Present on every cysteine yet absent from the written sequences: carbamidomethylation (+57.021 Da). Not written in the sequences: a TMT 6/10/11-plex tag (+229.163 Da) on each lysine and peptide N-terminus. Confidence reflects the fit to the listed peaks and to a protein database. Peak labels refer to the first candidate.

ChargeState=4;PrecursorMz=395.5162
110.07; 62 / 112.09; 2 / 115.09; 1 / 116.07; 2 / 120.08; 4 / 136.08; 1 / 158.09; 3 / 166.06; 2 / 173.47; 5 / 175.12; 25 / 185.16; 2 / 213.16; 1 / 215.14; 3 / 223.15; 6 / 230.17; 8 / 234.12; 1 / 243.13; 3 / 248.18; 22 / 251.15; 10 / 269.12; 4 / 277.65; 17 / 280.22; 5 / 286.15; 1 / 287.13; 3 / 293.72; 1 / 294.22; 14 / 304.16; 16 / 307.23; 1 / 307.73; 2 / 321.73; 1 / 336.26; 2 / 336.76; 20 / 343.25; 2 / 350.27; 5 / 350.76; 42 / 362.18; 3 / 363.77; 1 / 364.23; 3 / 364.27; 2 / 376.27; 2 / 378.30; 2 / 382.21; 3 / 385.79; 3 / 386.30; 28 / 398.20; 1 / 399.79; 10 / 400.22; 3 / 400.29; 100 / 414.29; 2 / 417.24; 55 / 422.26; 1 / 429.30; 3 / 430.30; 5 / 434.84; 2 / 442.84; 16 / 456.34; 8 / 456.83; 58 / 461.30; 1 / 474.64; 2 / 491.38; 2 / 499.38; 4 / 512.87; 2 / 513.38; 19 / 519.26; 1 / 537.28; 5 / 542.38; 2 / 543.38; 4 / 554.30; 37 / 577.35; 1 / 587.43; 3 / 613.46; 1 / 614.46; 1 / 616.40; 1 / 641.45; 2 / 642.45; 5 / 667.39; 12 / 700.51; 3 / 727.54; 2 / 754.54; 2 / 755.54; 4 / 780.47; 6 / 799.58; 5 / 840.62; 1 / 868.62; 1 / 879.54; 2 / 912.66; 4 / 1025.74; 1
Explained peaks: y1 +R (175.12); y2 +E (304.16); y3 +L (417.24); y4 +H (554.30); y4 2+ (277.65); y5 +L (667.39); y6 +I (780.47); y7 +V (879.54); b1 +K (587.43); b1 2+ (294.22); b2 +I (700.51); b2 2+ (350.76); b3 +V (799.58); b3 2+ (400.29); b4 +I (912.66); b4 2+ (456.83); b5 +L (1025.74); b5 2+ (513.38); y1-NH3 (158.09); y2-H2O (286.15); y2-NH3 (287.13); y3-NH3 (400.22); y4-NH3 (537.28); int IV-CO (185.16); int IV (213.16); int LE-CO (215.14); int LH-CO (223.15); int LE (243.13); int LH (251.15); int ILH (364.23); Imm-H (110.07); Imm-R-NH3 (112.09); tag ion (230.17)
Top hit: KIVILHLER (high)
Mods: only the fixed ones
Chemical formula: C68[13C]8H133N17[15N]2O16
Error: -1.9 ppm
Bond coverage: 8 of 8
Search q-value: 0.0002
Protein match: RRM domain-containing protein (CTHT_0026230, G0S6C1)
Taxon: Chaetomium thermophilum
Observed mass: 1578.036 Da
Order taken from the database: none

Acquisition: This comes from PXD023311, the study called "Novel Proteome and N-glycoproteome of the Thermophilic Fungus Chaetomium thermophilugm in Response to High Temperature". The material is from Thermochaetoides thermophila. Experimental condition: strain: CGMCC 3.17990; material: mycelium; medium: CCM medium; time: 3 days growth; temperature: 30, 50 and 55 °C mixed in one TMT set; fraction: 14. The protein sample was treated with trypsin for digestion. Mass spectrometer Q Exactive Plus, fragmentation HCD.